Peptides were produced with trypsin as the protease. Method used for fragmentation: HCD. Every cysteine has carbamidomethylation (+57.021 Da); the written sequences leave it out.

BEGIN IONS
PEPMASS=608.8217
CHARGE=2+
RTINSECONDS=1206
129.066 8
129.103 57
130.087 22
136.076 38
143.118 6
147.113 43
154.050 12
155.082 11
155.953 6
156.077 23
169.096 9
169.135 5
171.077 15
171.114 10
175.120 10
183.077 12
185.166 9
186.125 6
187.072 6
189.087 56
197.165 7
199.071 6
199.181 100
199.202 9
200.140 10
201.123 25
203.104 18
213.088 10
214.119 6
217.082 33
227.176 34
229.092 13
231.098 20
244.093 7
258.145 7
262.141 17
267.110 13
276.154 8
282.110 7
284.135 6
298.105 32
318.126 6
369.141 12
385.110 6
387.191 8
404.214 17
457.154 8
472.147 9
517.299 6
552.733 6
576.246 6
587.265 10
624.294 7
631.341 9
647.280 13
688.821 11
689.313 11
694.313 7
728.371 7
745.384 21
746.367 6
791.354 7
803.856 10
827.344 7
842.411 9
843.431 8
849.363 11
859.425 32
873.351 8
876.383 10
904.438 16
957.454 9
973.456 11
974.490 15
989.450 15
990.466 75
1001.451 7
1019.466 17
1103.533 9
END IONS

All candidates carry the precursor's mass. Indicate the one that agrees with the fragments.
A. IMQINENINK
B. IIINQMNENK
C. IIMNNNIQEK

Answer: C

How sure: almost certain
Peak assignments: y1-18 (129.103) | y1-17 (130.087) | y1 (147.113) | a2 (199.181) | b2 (227.176) | y2-18 (258.145) | y2 (276.154) | y3-17 (387.191) | y3 (404.214) | y4 (517.299) | y5 (631.341) | y6 (745.384) | y7 (859.425) | y8 (990.466)